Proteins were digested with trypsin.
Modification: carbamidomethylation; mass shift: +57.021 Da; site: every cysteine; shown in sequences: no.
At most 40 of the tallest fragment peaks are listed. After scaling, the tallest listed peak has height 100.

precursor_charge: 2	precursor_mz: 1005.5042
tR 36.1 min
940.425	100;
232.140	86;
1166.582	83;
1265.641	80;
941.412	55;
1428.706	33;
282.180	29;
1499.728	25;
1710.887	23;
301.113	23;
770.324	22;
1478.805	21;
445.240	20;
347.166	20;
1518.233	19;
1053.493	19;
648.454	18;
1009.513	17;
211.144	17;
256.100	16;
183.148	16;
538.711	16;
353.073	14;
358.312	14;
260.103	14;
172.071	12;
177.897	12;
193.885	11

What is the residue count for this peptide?
Length: 18 residues.

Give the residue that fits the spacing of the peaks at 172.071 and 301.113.
Measured gap 129.042 versus residue mass 129.043: a match to glutamate (E).

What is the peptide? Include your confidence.
NGEPLAYVLLGIMYEN(+0.98)GR [confident, 99%]

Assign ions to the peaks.
232.140 [y2] | 347.166 [y3] | 770.324 [y6] | 940.425 [y8] | 1053.493 [y9] | 1166.582 [y10] | 1265.641 [y11] | 1428.706 [y12] | 1499.728 [y13] | 172.071 [b2] | 301.113 [b3] | 183.148 [int. PL-CO] | 211.144 [int. PL] | 282.180 [int. PLA] | 445.240 [int. PLAY]

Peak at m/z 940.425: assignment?
The ion y8 gives the peak at m/z 940.425; it corresponds to the last 8 residues (GIMYENGR), charge 1+.

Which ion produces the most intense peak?
m/z 940.425 is y8: the last 8 residues (GIMYENGR), charge 1+.